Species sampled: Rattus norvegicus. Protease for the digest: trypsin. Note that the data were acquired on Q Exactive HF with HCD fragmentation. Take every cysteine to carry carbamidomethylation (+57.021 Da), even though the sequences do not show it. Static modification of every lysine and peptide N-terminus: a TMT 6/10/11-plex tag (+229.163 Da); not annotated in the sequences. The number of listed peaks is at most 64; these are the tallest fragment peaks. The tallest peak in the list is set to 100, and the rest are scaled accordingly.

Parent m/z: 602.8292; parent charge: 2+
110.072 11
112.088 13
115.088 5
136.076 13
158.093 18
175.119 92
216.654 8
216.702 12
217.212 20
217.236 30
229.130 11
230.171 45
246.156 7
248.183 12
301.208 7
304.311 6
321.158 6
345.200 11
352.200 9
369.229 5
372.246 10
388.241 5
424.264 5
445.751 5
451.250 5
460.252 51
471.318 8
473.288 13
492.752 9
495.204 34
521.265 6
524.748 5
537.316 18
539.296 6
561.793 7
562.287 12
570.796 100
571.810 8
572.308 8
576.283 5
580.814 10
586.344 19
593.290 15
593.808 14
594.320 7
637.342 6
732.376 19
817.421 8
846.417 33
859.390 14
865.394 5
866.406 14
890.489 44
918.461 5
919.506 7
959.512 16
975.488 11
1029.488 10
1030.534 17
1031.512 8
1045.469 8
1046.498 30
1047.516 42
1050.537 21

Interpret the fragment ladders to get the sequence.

Precursor neutral mass is 1203.644 Da (m/z 602.8292, charge state 2+).

From the C-terminus, the y series, with water plus one proton (19.018) as its origin:
y1 175.119: +156.101 = R
y2 246.156: +71.037 = A
y4 473.288: +227.132 = a gap that may be A + R, or L/I + N, or Q + V (this step gives no order)
y? 817.421: +344.133 = a gap, left open
y? 918.461: +101.040 = T
From the end of the y ladder to the whole peptide (MH+): 286.19 = G with the terminal +229.16

b-ion ladder, read starting at the N-terminus, from a single proton (1.007):
b2 388.241: +387.234 = a gap that may be A + S, or G + T, after taking off the terminal +229.16 (this step gives no order)
b? 732.376: +344.135 = a gap, left open
b? 846.417: +114.041 = N
b? 959.512: +113.095 = L/I
b? 1030.534: +71.022 = A
Interval from the last b ion to the full peptide (MH+ less H2O): 156.11 = R

That gives GT<gap 344.135>NLAR; these steps do not settle the rest. Leu and Ile weigh the same, so both are written L.

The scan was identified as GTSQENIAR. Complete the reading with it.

SQE accounts for the 344.135 gap (calc. 344.133).
Total: 1203.641 Da calculated, 1203.644 Da from the precursor.

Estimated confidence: 0.98
Ions assigned:
112.088 Imm-R-NH3
158.093 y1-NH3
175.119 y1
229.130 y2-NH3
230.171 whole tag
246.156 y2
388.241 b2
473.288 y4
594.320 p-NH3^2
732.376 b5
817.421 y7
846.417 b6
918.461 y8
959.512 b7
1030.534 b8